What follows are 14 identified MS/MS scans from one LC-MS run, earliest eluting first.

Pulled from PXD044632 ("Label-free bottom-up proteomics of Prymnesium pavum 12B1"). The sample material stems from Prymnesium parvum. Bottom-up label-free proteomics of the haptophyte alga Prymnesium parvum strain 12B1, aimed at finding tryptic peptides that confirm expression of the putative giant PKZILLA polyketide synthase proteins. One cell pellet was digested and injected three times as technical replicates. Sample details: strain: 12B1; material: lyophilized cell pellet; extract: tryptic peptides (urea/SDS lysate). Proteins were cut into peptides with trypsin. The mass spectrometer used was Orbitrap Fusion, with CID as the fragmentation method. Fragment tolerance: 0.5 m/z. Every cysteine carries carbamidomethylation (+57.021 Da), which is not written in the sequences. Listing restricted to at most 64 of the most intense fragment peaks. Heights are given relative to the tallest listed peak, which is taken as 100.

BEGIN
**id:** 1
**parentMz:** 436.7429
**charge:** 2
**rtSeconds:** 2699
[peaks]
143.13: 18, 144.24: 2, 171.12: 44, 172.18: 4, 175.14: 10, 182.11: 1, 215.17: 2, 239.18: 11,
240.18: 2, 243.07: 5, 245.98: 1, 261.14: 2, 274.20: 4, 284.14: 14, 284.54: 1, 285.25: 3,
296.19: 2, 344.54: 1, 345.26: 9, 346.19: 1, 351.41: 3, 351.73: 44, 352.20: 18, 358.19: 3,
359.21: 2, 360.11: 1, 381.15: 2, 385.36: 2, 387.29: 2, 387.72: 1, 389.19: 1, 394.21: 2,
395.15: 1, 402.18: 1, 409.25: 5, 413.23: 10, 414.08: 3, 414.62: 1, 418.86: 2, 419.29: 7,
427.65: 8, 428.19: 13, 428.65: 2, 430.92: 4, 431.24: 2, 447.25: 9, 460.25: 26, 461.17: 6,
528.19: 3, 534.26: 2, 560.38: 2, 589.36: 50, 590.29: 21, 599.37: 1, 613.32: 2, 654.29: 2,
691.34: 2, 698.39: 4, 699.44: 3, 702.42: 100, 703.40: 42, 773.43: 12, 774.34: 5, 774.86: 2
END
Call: VAIEDAVR, confident, 99%
Modifications: none | Explained intensity: 76% | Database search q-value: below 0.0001
Fragment ions: 143.13 = a2, 171.12 = b2, 175.14 = y1, 274.20 = y2, 284.14 = b3, 345.26 = y3, 351.73 = y6^2+, 387.29 = y7^2+, 413.23 = b4, 414.08 = b4 13C, 427.65 = prec-H2O^2+, 460.25 = y4, 461.17 = y4 13C, 528.19 = b5, 589.36 = y5, 590.29 = y5 13C, 698.39 = b7, 702.42 = y6, 703.40 = y6 13C, 773.43 = y7, 774.34 = y7 13C

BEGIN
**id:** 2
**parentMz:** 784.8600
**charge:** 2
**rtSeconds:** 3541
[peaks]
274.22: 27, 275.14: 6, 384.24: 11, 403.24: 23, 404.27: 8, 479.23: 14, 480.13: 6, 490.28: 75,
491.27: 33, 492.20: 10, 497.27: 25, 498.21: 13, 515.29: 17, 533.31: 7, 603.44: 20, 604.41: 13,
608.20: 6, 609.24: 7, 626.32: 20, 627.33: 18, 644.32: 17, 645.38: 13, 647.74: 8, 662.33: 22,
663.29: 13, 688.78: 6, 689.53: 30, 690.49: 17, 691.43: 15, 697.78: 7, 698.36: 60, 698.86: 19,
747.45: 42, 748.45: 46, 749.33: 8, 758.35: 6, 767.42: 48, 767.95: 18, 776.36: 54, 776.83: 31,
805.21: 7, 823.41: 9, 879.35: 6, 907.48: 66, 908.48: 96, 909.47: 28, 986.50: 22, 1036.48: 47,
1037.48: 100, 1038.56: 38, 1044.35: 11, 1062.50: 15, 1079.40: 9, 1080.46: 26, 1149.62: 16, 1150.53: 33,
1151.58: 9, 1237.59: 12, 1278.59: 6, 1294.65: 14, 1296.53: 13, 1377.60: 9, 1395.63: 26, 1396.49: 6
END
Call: SSTGSLECGSLSEVR, confident, 99%
Modifications: only the fixed ones | Explained intensity: 37% | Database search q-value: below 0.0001
Fragment ions: 274.22 = y2, 403.24 = y3, 404.27 = y3 13C, 490.28 = y4, 491.27 = y4 13C, 515.29 = b6-H2O, 533.31 = b6, 603.44 = y5, 644.32 = b7-H2O, 662.33 = b7, 688.78 = y13-H2O^2+, 697.78 = y13^2+, 747.45 = y7, 776.36 = prec-H2O^2+, 776.83 = prec-NH3^2+, 879.35 = b9, 907.48 = y8, 1036.48 = y9, 1079.40 = b11, 1149.62 = y10, 1278.59 = b13-NH3, 1377.60 = y13-NH3 or b14-NH3

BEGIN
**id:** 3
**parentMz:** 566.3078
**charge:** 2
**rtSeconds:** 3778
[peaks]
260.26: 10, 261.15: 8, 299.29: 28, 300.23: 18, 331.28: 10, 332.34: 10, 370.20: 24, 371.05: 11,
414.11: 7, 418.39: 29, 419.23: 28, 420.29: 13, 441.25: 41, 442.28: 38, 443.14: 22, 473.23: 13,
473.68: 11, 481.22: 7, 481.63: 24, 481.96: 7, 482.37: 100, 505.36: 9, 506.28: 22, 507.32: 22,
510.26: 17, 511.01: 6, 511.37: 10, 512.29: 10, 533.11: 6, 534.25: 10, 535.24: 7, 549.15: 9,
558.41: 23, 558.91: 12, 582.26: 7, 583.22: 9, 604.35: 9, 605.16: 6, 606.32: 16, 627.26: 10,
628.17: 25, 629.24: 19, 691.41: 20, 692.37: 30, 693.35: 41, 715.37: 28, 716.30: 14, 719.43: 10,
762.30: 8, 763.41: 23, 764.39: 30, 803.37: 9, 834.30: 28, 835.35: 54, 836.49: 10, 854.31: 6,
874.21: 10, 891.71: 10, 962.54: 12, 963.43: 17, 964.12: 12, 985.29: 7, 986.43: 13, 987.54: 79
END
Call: AVQAAWSSAIK, fairly confident, 90%
Modifications: none | Explained intensity: 17% | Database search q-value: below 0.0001
Fragment ions: 260.26 = y2, 299.29 = b3, 331.28 = y3, 370.20 = b4, 418.39 = y4, 441.25 = b5, 481.22 = y9^2+, 505.36 = y5, 627.26 = b6, 691.41 = y6, 762.30 = y7, 854.31 = b9-H2O

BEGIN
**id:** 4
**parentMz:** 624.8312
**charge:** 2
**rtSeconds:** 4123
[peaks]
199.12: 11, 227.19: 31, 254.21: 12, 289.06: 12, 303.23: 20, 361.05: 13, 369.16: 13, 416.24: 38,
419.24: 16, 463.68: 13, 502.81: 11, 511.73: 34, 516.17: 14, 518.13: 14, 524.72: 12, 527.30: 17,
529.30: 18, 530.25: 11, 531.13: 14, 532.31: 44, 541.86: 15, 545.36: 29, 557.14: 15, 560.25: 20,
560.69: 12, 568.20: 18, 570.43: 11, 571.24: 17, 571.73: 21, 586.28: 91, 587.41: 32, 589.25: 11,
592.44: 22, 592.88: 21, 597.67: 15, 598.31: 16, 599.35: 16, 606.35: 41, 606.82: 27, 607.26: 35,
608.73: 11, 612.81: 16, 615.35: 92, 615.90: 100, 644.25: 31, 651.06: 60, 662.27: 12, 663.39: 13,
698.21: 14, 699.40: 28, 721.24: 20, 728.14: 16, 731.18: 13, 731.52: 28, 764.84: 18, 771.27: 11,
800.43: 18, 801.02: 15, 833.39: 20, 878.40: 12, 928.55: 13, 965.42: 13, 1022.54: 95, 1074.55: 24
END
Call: LLGSM(+15.99)SDILQR, confident, 99%
Modifications: oxidation on M5 | Explained intensity: 32% | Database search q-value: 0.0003
Fragment ions: 199.12 = a2, 227.19 = b2, 303.23 = y2, 416.24 = y3, 511.73 = y9^2+, 529.30 = y4, 615.90 = prec-H2O^2+, 644.25 = y5, 731.52 = y6, 833.39 = b8, 878.40 = y7, 928.55 = b9-H2O, 965.42 = y8, 1022.54 = y9, 1074.55 = b10

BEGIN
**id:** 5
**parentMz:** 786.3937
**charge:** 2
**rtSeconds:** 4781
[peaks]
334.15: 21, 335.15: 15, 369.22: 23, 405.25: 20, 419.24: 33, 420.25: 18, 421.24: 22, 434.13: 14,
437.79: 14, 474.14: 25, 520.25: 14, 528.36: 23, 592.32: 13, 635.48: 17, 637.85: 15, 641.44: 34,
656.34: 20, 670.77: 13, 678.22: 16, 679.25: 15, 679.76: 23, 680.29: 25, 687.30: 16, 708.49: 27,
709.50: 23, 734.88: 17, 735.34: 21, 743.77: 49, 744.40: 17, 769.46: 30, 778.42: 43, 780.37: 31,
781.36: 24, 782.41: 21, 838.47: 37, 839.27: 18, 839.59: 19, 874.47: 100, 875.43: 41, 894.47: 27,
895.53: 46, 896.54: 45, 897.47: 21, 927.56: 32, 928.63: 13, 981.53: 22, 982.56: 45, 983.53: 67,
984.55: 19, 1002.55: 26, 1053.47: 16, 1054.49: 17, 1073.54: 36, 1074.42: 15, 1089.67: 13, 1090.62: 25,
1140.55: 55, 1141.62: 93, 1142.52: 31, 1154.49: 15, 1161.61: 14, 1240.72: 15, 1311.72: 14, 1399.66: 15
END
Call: YVAVSASGGPTYLMR, fairly confident, 90%
Modifications: none | Explained intensity: 12% | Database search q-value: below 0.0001
Fragment ions: 334.15 = b3, 405.25 = a4, 419.24 = y3, 520.25 = b5, 678.22 = b7, 735.34 = b8, 780.37 = y6, 894.47 = y8, 981.53 = y9

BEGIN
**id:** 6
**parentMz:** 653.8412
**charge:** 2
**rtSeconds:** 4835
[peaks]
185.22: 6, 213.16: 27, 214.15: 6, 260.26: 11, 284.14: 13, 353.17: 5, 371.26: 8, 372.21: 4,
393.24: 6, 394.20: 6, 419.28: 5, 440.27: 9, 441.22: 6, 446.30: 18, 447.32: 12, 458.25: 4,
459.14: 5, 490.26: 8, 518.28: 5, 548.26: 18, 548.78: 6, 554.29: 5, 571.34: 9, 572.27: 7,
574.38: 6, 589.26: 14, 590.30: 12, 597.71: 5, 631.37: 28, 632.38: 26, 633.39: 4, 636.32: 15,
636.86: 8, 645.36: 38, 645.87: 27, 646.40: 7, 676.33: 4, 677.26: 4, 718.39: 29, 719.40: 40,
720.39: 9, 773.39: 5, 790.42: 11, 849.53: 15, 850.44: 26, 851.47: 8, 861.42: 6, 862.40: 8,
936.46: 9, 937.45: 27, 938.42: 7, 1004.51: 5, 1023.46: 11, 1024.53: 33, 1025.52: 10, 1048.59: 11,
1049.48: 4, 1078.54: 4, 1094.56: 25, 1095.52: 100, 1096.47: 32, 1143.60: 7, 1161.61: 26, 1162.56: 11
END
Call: LVASSMSGQWLK, confident, 99%
Modifications: none | Explained intensity: 32% | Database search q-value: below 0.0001
Fragment ions: 185.22 = a2, 213.16 = b2, 260.26 = y2, 284.14 = b3, 353.17 = b4-H2O, 371.26 = b4, 440.27 = b5-H2O, 446.30 = y3, 458.25 = b5, 548.26 = y10^2+, 571.34 = b6-H2O, 574.38 = y4, 589.26 = b6, 631.37 = y5, 676.33 = b7, 718.39 = y6, 849.53 = y7, 861.42 = b9, 936.46 = y8, 1023.46 = y9, 1094.56 = y10, 1143.60 = b11-NH3

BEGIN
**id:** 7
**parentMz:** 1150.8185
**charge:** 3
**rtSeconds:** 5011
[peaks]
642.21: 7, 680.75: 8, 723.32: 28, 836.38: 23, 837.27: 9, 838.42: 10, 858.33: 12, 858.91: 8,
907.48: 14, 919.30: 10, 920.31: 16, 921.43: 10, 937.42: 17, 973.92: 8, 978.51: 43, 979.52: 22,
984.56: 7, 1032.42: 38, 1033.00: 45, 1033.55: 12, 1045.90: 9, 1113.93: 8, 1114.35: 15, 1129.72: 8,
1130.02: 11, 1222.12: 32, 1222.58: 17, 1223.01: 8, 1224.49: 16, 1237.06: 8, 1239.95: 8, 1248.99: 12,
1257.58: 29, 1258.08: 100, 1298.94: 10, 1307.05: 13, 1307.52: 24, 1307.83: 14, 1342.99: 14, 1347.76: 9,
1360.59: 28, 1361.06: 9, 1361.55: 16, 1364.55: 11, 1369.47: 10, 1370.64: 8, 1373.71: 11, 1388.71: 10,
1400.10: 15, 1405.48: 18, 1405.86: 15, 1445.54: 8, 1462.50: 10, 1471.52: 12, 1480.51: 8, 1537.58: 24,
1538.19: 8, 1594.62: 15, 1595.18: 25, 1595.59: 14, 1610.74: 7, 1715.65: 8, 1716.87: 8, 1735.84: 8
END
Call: YVDDCNAVAESYPHNPNGSPDGIAALCSEDGR, confident, 99%
Modifications: only the fixed ones | Explained intensity: 45% | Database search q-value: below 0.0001
Fragment ions: 723.32 = y6, 836.38 = y7, 837.27 = y7 13C, 838.42 = b7, 858.33 = y17^2+, 907.48 = y8, 937.42 = b8, 973.92 = b17^2+, 978.51 = y9, 979.52 = y9 13C, 1032.42 = y20^2+, 1045.90 = b19^2+, 1114.35 = y21^2+, 1222.12 = y23^2+, 1224.49 = b11, 1237.06 = b23^2+, 1257.58 = y24^2+, 1307.05 = y25^2+, 1342.99 = y26^2+, 1360.59 = y13, 1364.55 = b26^2+, 1400.10 = y27^2+, 1537.58 = y29^2+, 1594.62 = y30^2+, 1735.84 = b15

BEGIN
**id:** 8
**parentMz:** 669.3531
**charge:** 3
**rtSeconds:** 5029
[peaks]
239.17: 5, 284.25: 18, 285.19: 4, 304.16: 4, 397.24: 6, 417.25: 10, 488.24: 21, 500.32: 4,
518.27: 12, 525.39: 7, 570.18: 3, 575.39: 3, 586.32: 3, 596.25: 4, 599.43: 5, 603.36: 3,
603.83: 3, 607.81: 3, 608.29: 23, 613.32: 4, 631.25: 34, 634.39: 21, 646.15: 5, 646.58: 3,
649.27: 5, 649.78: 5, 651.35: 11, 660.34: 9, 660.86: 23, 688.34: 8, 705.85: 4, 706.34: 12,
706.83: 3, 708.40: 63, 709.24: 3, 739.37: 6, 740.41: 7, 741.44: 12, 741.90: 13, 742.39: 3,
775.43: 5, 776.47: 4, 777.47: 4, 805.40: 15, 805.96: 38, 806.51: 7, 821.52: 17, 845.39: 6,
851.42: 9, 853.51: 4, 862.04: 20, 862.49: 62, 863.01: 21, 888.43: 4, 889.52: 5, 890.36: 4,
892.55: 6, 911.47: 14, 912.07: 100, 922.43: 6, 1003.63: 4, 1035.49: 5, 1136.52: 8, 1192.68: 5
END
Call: ALVLQALQEQEEAHEVAK, fairly confident, 90%
Modifications: none | Explained intensity: 18% | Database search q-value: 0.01
Fragment ions: 284.25 = b3, 397.24 = b4, 525.39 = b5, 596.25 = b6, 608.29 = y16^3+, 649.27 = y11^2+, 706.34 = y12^2+, 741.44 = y13^2+, 805.40 = y14^2+, 845.39 = b15^2+, 862.04 = y15^2+, 911.47 = y16^2+

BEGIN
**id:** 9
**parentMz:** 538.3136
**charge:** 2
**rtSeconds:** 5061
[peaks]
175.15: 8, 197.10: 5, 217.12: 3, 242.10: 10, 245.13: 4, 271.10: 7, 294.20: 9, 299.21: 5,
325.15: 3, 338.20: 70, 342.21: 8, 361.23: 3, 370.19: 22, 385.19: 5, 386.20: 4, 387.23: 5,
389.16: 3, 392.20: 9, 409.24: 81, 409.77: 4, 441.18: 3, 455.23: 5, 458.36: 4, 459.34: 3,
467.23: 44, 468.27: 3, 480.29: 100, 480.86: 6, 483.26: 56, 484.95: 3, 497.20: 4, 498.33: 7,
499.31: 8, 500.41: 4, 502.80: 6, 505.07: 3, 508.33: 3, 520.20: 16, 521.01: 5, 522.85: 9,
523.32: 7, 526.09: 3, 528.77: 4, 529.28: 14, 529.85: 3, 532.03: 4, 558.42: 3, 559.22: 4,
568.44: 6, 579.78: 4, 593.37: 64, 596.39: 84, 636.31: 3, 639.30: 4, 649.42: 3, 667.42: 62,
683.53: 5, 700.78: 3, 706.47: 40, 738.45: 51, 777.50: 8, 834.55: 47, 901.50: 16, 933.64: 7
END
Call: AAVGALLAAYR, confident, 99%
Modifications: none | Explained intensity: 82% | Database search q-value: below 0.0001
Fragment ions: 175.15 = y1, 242.10 = b3, 271.10 = a4, 299.21 = b4, 338.20 = y2, 342.21 = a5, 370.19 = b5, 392.20 = y3-NH3, 409.24 = y3, 467.23 = y9^2+, 480.29 = y4, 483.26 = b6, 502.80 = y10^2+, 529.28 = prec-H2O^2+, 568.44 = a7, 593.37 = y5, 596.39 = b7, 649.42 = b8-H2O, 667.42 = b8, 706.47 = y6, 738.45 = b9, 777.50 = y7, 834.55 = y8, 901.50 = b10, 933.64 = y9

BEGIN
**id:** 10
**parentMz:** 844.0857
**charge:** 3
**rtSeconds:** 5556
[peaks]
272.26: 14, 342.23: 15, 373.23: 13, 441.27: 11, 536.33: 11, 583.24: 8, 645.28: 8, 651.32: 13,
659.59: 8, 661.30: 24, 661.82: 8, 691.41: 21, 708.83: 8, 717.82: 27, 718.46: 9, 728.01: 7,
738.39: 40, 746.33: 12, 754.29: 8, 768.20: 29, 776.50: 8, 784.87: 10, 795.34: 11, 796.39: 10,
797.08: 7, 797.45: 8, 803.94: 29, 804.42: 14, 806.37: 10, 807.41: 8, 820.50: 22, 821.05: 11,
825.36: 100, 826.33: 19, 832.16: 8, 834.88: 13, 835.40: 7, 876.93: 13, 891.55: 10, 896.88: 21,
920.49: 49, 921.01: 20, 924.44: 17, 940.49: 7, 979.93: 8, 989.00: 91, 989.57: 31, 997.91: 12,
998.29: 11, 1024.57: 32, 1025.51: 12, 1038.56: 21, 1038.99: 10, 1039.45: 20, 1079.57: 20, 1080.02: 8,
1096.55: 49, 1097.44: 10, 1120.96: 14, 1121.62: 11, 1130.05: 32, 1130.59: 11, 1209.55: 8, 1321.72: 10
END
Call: LGIIFHQNTPAELGDVSSDYTPR, confident, 99%
Modifications: none | Explained intensity: 55% | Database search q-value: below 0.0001
Fragment ions: 272.26 = y2, 373.23 = y3, 536.33 = y4, 651.32 = y5, 708.83 = b13-H2O^2+, 717.82 = b13^2+, 738.39 = y6, 746.33 = b14^2+, 754.29 = y14^2+, 803.94 = b15^2+, 825.36 = y7, 826.33 = y7 13C, 896.88 = b17^2+, 924.44 = y8, 940.49 = b18^2+, 989.00 = b19-H2O^2+, 997.91 = b19^2+, 1024.57 = b9, 1025.51 = b9 13C, 1039.45 = y9, 1080.02 = b20^2+, 1096.55 = y10, 1097.44 = y10 13C, 1121.62 = b10, 1130.05 = b21^2+, 1209.55 = y11, 1321.72 = b12

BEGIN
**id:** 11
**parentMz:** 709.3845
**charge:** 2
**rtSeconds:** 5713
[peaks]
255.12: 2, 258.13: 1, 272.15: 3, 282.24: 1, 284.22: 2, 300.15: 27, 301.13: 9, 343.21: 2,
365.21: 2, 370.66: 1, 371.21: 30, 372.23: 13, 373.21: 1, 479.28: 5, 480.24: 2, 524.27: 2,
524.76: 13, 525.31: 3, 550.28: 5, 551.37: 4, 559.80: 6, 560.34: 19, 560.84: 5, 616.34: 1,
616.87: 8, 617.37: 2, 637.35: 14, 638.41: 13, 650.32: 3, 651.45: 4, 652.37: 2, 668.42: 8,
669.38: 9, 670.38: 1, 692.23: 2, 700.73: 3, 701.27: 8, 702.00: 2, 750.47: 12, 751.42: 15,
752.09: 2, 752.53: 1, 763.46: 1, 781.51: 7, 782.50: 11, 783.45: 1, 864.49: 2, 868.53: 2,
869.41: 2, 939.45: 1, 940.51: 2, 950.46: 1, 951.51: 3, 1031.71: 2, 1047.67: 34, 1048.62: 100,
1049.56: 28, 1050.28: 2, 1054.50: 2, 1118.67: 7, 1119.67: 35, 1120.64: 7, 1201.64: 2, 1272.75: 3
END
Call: DAIAPSILSANFAK, confident, 99%
Modifications: none | Explained intensity: 34% | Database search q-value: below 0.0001
Fragment ions: 272.15 = a3, 300.15 = b3, 365.21 = y3, 371.21 = b4, 479.28 = y4, 524.76 = y10^2+, 550.28 = y5, 559.80 = y11^2+, 637.35 = y6, 650.32 = b7-H2O, 668.42 = b7, 750.47 = y7, 781.51 = b8, 868.53 = b9, 1047.67 = y10, 1118.67 = y11

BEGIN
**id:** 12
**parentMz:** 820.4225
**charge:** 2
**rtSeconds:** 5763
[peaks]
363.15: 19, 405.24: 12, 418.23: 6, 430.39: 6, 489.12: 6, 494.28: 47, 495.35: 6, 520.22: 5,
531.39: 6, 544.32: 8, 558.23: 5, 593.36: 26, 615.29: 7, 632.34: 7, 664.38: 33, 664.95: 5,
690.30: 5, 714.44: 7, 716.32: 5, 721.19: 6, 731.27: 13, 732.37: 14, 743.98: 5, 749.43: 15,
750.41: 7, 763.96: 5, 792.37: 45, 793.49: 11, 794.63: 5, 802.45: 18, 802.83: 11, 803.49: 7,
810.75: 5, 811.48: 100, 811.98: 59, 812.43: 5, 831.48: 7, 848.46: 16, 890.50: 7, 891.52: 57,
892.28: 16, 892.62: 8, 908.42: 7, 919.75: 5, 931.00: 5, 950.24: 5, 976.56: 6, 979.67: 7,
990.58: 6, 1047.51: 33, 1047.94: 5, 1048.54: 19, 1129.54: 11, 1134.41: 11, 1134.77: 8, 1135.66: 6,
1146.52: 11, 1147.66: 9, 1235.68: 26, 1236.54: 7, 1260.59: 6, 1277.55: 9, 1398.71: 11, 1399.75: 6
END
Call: QLYTSGVVQAVMSTR, confident, 99%
Modifications: none | Explained intensity: 65% | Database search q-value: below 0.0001
Fragment ions: 363.15 = y3, 405.24 = b3, 494.28 = y4, 495.35 = y4 13C, 593.36 = y5 or b5, 632.34 = b6-H2O, 664.38 = y6, 732.37 = b7-NH3, 749.43 = b7, 750.41 = b7 13C, 792.37 = y7, 793.49 = y7 13C, 811.48 = prec-H2O^2+, 831.48 = b8-NH3, 848.46 = b8, 891.52 = y8, 976.56 = b9, 990.58 = y9, 1047.51 = y10, 1129.54 = b11-NH3, 1134.77 = y11, 1135.66 = y11 13C, 1146.52 = b11, 1147.66 = b11 13C, 1235.68 = y12, 1236.54 = y12 13C, 1260.59 = b12-NH3, 1277.55 = b12, 1398.71 = y13, 1399.75 = y13 13C

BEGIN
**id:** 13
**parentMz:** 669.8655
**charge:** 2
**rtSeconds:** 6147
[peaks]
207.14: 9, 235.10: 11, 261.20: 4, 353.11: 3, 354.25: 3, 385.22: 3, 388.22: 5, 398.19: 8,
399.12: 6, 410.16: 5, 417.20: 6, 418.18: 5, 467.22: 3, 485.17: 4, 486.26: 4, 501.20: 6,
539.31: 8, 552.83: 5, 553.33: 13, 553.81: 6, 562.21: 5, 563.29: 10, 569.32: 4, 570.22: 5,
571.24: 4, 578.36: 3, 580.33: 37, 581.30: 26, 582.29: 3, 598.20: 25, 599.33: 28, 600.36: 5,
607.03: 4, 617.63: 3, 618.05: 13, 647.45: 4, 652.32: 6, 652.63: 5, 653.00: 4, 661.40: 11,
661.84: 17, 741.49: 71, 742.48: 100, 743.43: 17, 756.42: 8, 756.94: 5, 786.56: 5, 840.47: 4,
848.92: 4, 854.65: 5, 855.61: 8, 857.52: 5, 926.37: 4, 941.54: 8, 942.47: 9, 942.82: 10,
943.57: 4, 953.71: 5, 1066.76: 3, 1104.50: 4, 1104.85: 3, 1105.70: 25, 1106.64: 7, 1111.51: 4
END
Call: SFYSLPAEALIK, fairly confident, 90%
Modifications: none | Explained intensity: 32% | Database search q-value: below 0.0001
Fragment ions: 207.14 = a2, 235.10 = b2, 398.19 = b3, 467.22 = b4-H2O, 485.17 = b4, 552.83 = y10^2+, 570.22 = a5, 580.33 = b5-H2O, 598.20 = b5, 661.84 = prec-NH3^2+, 741.49 = y7, 854.65 = y8, 941.54 = y9

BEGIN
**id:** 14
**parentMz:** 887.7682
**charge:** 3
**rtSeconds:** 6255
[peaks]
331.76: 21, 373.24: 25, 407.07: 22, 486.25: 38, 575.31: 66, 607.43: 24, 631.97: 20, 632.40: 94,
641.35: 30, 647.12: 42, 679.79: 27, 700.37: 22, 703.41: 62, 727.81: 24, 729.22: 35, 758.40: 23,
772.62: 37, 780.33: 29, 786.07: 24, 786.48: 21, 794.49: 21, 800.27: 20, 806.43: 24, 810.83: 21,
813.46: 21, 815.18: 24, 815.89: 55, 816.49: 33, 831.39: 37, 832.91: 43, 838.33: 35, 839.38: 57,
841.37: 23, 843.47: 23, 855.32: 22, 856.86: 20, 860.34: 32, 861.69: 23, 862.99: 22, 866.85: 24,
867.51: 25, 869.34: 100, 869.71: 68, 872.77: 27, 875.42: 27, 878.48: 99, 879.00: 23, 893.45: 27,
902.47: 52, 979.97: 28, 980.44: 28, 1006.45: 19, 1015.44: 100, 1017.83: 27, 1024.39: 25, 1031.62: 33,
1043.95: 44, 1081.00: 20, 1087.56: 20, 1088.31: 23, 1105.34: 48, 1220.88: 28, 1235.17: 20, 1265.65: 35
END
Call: MAGIDTLEDLSKDQLEAQAGGETLR, fairly confident, 90%
Modifications: none | Explained intensity: 33% | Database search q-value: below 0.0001
Fragment ions: 373.24 = b4, 575.31 = y5, 632.40 = y6, 703.41 = y7, 758.40 = y14^2+, 813.46 = y8-H2O or b8-H2O, 815.89 = b15^2+, 831.39 = y8 or b8, 902.47 = y9, 979.97 = b18^2+, 1006.45 = b19-H2O^2+, 1015.44 = b19^2+, 1031.62 = y10, 1043.95 = b20^2+, 1087.56 = y20^2+, 1235.17 = b24-H2O^2+, 1265.65 = y24^2+